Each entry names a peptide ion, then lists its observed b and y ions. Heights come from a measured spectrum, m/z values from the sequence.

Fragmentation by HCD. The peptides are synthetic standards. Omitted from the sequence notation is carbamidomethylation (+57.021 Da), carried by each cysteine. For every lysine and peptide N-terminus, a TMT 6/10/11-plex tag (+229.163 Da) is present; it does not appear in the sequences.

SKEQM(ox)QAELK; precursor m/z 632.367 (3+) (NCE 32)
> 317.20[9.0] b1
> 337.73[10.0] b2^2
> 376.28[76.0] y1
> 402.26[89.0] b3^2
> 466.28[91.0] b4^2
> 489.36[92.0] y2
> 539.80[61.0] b5^2
> 603.83[78.0] b6^2
> 618.40[91.0] y3
> 639.35[71.0] b7^2
> 689.44[100.0] y4
> 703.87[70.0] b8^2
> 760.41[34.0] b9^2
> 789.95[18.0] y9^2
> 803.50[11.0] b3
> 817.50[39.0] y5
> 931.56[21.0] b4
> 964.53[15.0] y6
> 1092.59[13.0] y7

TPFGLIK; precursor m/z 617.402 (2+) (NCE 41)
> 331.22[100.0] b1
> 376.28[100.0] y1
> 452.30[1.0] y6^2
> 489.36[58.0] y2
> 575.34[8.0] b3
> 602.44[16.0] y3
> 632.36[26.0] b4
> 659.47[53.0] y4
> 745.44[26.0] b5
> 806.53[28.0] y5
> 858.53[7.0] b6
> 903.59[70.0] y6

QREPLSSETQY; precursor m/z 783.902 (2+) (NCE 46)
> 182.08[84.0] y1
> 358.23[100.0] b1
> 427.26[24.0] b5^2
> 470.77[40.0] b6^2
> 514.33[64.0] b2
> 578.81[56.0] b8^2
> 643.37[52.0] b3
> 740.43[20.0] b4
> 853.51[28.0] b5
> 940.54[20.0] b6
> 1027.57[20.0] b7
> 1156.62[32.0] b8

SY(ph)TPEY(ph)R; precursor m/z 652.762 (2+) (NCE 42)
> 175.12[86.0] y1
> 317.20[25.0] b1
> 418.15[100.0] y2
> 560.23[22.0] b2
> 644.24[54.0] y4
> 661.28[51.0] b3
> 745.29[10.0] y5
> 887.37[34.0] b5
> 1130.40[8.0] b6

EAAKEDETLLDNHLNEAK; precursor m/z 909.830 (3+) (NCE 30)
> 359.21[15.6] b1
> 376.28[46.9] y1
> 430.25[12.5] b2
> 447.31[43.8] y2
> 470.77[18.8] y6^2
> 494.30[9.4] b5^2
> 501.29[6.2] b3
> 527.80[15.6] y7^2
> 551.81[59.4] b6^2
> 576.36[25.0] y3
> 585.31[6.2] y8^2
> 616.33[18.8] b7^2
> 641.85[6.2] y9^2
> 666.86[34.4] b8^2
> 690.40[100.0] y4
> 723.40[40.6] b9^2
> 779.94[25.0] b10^2
> 803.48[84.4] y5
> 837.45[93.8] b11^2
> 858.54[9.4] b4
> 894.47[59.4] b12^2
> 940.54[25.0] y6
> 963.00[46.9] b13^2
> 987.59[9.4] b5
> 1019.55[15.6] b14^2
> 1054.58[25.0] y7
> 1076.57[18.8] b15^2
> 1102.61[31.2] b6
> 1141.09[9.4] b16^2
> 1169.61[18.8] y8
> 1176.61[9.4] b17^2
> 1231.66[6.2] b7
> 1282.70[9.4] y9
> 1332.70[9.4] b8
> 1445.79[9.4] b9
> 1558.87[12.5] b10
> 1625.87[9.4] y12
> 1673.90[21.9] b11
> 1787.94[9.4] b12

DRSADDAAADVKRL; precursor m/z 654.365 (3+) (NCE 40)
> 132.10[2.0] y1
> 251.15[6.0] b2^2
> 288.20[4.0] y2
> 294.67[2.0] b3^2
> 323.23[4.0] y3^2
> 345.20[22.0] b1
> 372.77[100.0] y4^2
> 387.70[37.0] b5^2
> 430.28[10.0] y5^2
> 445.21[80.0] b6^2
> 465.80[6.0] y6^2
> 480.73[9.0] b7^2
> 501.32[10.0] y7^2
> 516.25[15.0] b8^2
> 536.84[74.0] y8^2
> 551.77[4.0] b9^2
> 594.35[29.0] y9^2
> 609.28[27.0] b10^2
> 687.38[4.0] y11^2
> 730.90[10.0] y12^2
> 744.53[11.0] y4
> 774.39[39.0] b5
> 808.95[5.0] y13^2
> 837.45[18.0] b12^2
> 889.42[45.0] b6
> 960.46[3.0] b7
> 1072.67[7.0] y8
> 1187.69[3.0] y9
> 1217.56[32.0] b10

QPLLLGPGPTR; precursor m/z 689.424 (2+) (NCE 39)
> 175.12[28.0] y1
> 276.17[1.0] y2
> 358.23[100.0] b1
> 373.22[6.0] y3
> 430.24[4.0] y4
> 455.28[11.0] b2
> 527.29[16.0] y5
> 568.37[36.0] b3
> 584.32[24.0] y6
> 681.45[34.0] b4
> 697.40[16.0] y7
> 794.53[11.0] b5
> 810.48[16.0] y8
> 851.56[13.0] b6
> 923.57[8.0] y9
> 1005.63[3.0] b8
> 1020.62[87.0] y10

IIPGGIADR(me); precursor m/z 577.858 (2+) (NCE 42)
> 189.13[96.0] y1
> 304.16[2.0] y2
> 343.25[100.0] b1
> 350.19[2.0] y7^2
> 375.20[4.0] y3
> 456.34[47.0] b2
> 488.28[1.0] y4
> 545.30[3.0] y5
> 602.33[9.0] y6
> 610.41[4.0] b4
> 667.43[23.0] b5
> 699.38[54.0] y7
> 780.52[5.0] b6
> 812.46[16.0] y8
> 851.56[1.0] b7
> 966.58[3.0] b8

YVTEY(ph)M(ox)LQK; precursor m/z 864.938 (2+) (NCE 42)
> 376.28[53.0] y1
> 393.23[100.0] b1
> 492.30[45.0] b2
> 504.33[24.0] y2
> 593.35[21.0] b3
> 617.42[15.0] y3
> 722.39[31.0] b4
> 965.42[13.0] b5
> 1112.46[1.0] b6

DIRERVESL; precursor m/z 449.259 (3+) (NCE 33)
> 132.10[4.0] y1
> 219.13[4.0] y2
> 307.69[2.0] b3^2
> 345.20[80.0] b1
> 444.75[42.0] y7^2
> 501.29[100.0] y8^2
> 732.39[1.0] y6

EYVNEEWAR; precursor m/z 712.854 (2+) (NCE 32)
> 175.12[68.0] y1
> 246.16[8.0] y2
> 359.21[54.0] b1
> 432.24[53.0] y3
> 522.28[36.0] b2
> 561.28[37.0] y4
> 621.34[33.0] b3
> 690.32[7.0] y5
> 735.39[30.0] b4
> 804.36[20.0] y6
> 864.43[50.0] b5
> 903.43[19.0] y7
> 993.47[100.0] b6
> 1066.50[53.0] y8
> 1179.55[20.0] b7
> 1250.59[23.0] b8

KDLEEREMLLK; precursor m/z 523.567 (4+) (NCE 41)
> 294.22[8.0] b1^2
> 351.73[100.0] b2^2
> 376.28[88.0] y1
> 408.27[19.0] b3^2
> 410.58[15.0] b6^3
> 453.59[8.0] b7^3
> 472.79[50.0] b4^2
> 489.36[90.0] y2
> 497.27[9.0] b8^3
> 509.82[20.0] y6^2
> 534.97[6.0] b9^3
> 537.32[27.0] b5^2
> 572.66[6.0] b10^3
> 574.34[50.0] y7^2
> 587.43[3.0] b1
> 602.44[40.0] y3
> 615.37[5.0] b6^2
> 638.86[7.0] y8^2
> 695.40[49.0] y9^2
> 702.46[6.0] b2
> 733.48[21.0] y4
> 745.41[14.0] b8^2
> 752.92[12.0] y10^2
> 801.95[12.0] b9^2
> 858.49[9.0] b10^2
> 862.53[16.0] y5
> 1073.62[4.0] b5

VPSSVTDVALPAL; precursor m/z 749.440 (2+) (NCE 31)
> 132.10[1.0] y1
> 203.14[6.0] y2
> 300.19[100.0] y3
> 329.24[14.0] b1
> 413.28[7.0] y4
> 513.32[1.0] b3
> 600.36[5.0] b4
> 699.42[10.0] b5
> 800.47[5.0] b6
> 915.50[40.0] b7
> 1014.57[12.0] b8
> 1085.60[53.0] b9
> 1198.69[53.0] b10